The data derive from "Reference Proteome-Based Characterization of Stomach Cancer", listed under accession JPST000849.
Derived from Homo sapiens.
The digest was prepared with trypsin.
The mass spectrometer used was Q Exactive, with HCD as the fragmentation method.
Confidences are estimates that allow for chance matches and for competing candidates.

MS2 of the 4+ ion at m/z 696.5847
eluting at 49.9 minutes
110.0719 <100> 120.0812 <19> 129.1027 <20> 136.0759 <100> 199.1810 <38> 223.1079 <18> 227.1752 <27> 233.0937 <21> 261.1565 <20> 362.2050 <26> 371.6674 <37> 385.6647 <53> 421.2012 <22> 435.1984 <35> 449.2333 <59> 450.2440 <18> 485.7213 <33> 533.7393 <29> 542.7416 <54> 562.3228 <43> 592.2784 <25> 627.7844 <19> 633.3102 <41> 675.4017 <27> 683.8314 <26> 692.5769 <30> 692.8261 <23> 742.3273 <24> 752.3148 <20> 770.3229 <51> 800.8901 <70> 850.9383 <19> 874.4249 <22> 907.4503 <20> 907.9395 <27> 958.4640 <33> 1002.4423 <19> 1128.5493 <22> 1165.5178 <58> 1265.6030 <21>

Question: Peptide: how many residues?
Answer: Peptide length = 26 residues.

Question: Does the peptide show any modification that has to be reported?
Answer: None to report.

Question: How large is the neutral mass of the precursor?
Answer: From (m/z − 1.00728) × 4 we get 2782.310 Da.

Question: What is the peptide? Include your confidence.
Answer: YSAHSSHVTNVSFTHNDSHLISTGGK
Posterior probability: 99%

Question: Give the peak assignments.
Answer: 261.16 (y3), 362.21 (y4), 449.23 (y5), 562.32 (y6), 675.40 (y7), 450.24 (y9²⁺), 1128.55 (y11), 1265.60 (y12), 633.31 (y12²⁺), 683.83 (y13²⁺), 800.89 (y15²⁺), 907.45 (y17²⁺), 770.32 (b7), 385.66 (b7²⁺), 435.20 (b8²⁺), 485.72 (b9²⁺), 542.74 (b10²⁺), 592.28 (b11²⁺), 129.10 (y1-H2O), 233.09 (b2-H2O), 752.31 (b7-H2O), 533.74 (b10-H2O²⁺), 1165.52 (b11-H2O), 223.11 (a2), 742.33 (a7), 199.18 (int LI-CO), 227.18 (int LI), 110.07 (immonium H), 120.08 (immonium F), 136.08 (immonium Y)

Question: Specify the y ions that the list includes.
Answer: y3, y4, y5, y6, y7, y9, y11, y12, y13, y15 and y17.

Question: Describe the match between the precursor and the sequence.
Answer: Theoretical m/z = 696.5838, thus error = +1.4 ppm.

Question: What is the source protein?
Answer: Echinoderm microtubule-associated protein-like 4 (EML4, Q9HC35), residues 830 to 855.

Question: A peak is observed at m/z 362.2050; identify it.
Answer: m/z: 362.2050 | Ion: y4 | Description: the last 4 residues (TGGK), charge 1+